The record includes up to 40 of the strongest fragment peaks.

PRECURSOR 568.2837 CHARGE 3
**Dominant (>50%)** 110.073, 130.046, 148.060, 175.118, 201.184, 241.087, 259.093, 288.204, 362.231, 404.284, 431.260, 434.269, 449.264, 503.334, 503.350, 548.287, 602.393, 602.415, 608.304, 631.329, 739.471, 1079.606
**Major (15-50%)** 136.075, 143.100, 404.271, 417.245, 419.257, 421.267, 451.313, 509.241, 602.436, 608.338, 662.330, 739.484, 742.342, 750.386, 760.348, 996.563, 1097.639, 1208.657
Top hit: (+304.21)-VVVHQETEISEE
Conf.: confident, 99%
Elemental formula: C66[13C]7H119N18[15N]O27
Monoisotopic mass: 1701.8728 Da
Share of listed intensity explained: 34%
Bonds covered: 8 of 11
Source protein: Protein 4.1 (EPB41, A0ABI7ZZS3)
Measured neutral mass: 1701.829 Da
Order not fixed by the main ion series: E8-E11
Annotated peaks: y1 at 148.060 | b1 at 404.284 | b2 at 503.350 | b3 at 602.415 | b4 at 739.471 | b5^2+ at 434.269 | b6 at 996.563 | b7 at 1097.639 | y2-18 at 259.093 | b7-18 at 1079.606 | b8-18 at 1208.657 | immonium H at 110.073

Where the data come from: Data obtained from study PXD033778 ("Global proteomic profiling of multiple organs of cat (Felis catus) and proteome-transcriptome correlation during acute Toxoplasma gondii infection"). Species: Felis catus. Conditions of this sample: time: 7 days post-infection. enzyme=trypsin. Data were collected on TripleTOF 5600.